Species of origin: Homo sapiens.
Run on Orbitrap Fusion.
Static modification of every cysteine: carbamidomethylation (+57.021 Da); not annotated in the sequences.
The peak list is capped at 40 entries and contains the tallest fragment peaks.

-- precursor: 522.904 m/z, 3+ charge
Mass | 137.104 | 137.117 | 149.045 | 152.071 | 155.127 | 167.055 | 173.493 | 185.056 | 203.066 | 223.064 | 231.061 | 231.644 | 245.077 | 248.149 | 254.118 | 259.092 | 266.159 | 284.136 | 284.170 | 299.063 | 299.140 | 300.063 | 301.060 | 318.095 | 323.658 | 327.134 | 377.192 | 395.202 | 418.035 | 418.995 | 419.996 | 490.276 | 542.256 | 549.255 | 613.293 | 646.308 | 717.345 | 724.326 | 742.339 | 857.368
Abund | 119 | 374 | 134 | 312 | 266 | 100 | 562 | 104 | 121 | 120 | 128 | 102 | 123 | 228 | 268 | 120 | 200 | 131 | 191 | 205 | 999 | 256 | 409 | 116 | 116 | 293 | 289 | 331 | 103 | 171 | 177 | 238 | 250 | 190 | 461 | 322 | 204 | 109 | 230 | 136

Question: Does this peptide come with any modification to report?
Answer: Yes, specifically a heavy SILAC label on K2 and a heavy SILAC label on K13.

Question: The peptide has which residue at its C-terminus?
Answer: Lysine, symbol K.

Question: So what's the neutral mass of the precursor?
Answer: Mass (neutral) 1565.690 Da, computed as (m/z − 1.00728) × 3.

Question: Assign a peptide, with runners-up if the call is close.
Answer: {"EK(+8.01)EISDDEAEEEK(+8.01)": 0.99}

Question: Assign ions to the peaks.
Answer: 137.117 [y1-H2O], 155.127 [y1], 248.149 [b2-H2O], 266.159 [b2], 284.170 [y2], 318.095 [internal-SDD], 377.192 [b3-H2O], 395.202 [b3], 490.276 [b4-H2O], 542.256 [y4], 613.293 [y5], 724.326 [y6-H2O], 742.339 [y6], 857.368 [y7]

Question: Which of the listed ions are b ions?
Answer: b2 and b3.

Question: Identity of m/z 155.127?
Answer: m/z 155.127 is due to y1, that is, the last residue (K), charge 1+.

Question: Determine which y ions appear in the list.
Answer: y1, y2, y4, y5, y6 and y7.

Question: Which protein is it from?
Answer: Heat shock protein HSP 90-beta (HSP90AB1, P08238), residues 222 to 234.